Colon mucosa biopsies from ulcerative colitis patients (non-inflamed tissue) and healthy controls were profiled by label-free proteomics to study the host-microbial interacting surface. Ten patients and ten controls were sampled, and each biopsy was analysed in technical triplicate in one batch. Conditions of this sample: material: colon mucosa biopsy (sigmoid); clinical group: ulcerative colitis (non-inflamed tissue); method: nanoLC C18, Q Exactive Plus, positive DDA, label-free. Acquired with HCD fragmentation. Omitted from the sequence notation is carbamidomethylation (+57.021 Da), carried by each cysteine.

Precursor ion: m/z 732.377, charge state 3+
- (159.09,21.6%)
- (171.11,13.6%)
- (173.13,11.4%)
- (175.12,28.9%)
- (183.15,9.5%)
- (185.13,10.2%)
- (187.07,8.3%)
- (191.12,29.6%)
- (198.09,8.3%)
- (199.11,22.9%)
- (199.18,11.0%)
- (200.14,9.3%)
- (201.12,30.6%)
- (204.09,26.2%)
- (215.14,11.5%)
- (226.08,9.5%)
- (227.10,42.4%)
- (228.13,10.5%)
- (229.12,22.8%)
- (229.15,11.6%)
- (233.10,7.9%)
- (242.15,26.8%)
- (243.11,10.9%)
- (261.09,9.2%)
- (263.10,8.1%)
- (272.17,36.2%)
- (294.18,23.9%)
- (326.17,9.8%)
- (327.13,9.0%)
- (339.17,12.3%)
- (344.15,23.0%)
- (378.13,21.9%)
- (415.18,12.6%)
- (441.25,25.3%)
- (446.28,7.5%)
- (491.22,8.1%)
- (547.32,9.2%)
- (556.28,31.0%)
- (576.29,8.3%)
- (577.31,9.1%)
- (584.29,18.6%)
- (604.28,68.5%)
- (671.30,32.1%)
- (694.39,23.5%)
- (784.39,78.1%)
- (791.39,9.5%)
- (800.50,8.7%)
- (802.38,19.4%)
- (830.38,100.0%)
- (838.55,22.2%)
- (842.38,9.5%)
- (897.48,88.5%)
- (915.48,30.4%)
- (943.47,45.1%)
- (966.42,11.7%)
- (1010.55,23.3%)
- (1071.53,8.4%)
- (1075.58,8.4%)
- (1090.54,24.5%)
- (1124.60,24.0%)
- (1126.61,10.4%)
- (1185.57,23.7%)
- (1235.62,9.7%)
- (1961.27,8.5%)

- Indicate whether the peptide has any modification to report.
  No reportable modification.

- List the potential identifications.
  AFDRNPELQNLLLDDFFK - secure, 99%

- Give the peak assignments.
  y2 +FK: 294.18
y3 +F: 441.25
y4 +D: 556.28
y5 +D: 671.30
y6 +L: 784.39
y7 +L: 897.48
y8 +L: 1010.55
y9 +N: 1124.60
b5: 604.28
b7 +PE: 830.38
b8 +L: 943.47
b9 +Q: 1071.53
b10 +N: 1185.57
y10-NH3: 1235.62
b10-H2O^2: 584.29
a2: 191.12
a5: 576.29
a8: 915.48
PE-CO internal: 199.11
NL-CO internal: 200.14
LD-CO internal: 201.12
PE internal: 227.10
NL internal: 228.13
LD internal: 229.12
LQ internal: 242.15
QN internal: 243.11
FD internal: 263.10
LDD internal: 344.15
DDF internal: 378.13

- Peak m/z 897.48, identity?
  m/z 897.48 is labelled y7, which refers to the last 7 residues (LLDDFFK), charge 1+.

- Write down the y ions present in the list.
  y2, y3, y4, y5, y6, y7, y8 and y9.

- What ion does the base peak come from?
  Ion b7 is the peak at m/z 830.38: the first 7 residues (AFDRNPE), charge 1+.